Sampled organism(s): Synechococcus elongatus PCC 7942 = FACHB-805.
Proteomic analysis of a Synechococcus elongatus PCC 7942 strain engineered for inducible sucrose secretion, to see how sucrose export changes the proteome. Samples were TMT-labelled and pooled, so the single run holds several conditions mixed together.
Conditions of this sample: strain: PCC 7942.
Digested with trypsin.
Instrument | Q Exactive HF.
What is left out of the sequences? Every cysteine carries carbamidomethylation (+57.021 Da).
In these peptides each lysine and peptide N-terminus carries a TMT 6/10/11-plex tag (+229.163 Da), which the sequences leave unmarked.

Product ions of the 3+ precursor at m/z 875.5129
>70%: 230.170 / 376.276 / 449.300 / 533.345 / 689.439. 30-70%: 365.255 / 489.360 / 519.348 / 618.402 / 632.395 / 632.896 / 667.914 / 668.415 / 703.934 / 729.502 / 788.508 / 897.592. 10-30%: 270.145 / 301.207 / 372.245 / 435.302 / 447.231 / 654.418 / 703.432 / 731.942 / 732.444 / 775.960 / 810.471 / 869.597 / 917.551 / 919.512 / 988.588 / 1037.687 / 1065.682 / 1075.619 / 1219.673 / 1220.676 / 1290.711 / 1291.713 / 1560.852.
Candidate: AAKPAPAPTAAGSSAEVAELK [near certain, 99%]
Modified residues: only the fixed ones; Calculated monoisotopic mass: 2623.5154 Da; Bond coverage: 17 of 20; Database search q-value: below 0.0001
Marked peaks:
- y1, 376.276
- y2, 489.360
- y3, 618.402
- y4, 689.439
- y5, 788.508
- y6, 917.551
- y7, 988.588
- y8, 1075.619
- y10, 1219.673
- y11, 1290.711
- b1, 301.207
- b2, 372.245
- b3, 729.502
- b3^2, 365.255
- b5, 897.592
- b5^2, 449.300
- b7, 1065.682
- b7^2, 533.345
- b9^2, 632.395
- b10^2, 667.914
- b11^2, 703.432
- b12^2, 731.942
- a5, 869.597
- a7, 1037.687
- APT internal, 270.145
- intact tag, 230.170
- b9^2 M+1, 632.896
- b10^2 M+1, 668.415
- b11^2 M+1, 703.934
- b12^2 M+1, 732.444
- y10 M+1, 1220.676
- y11 M+1, 1291.713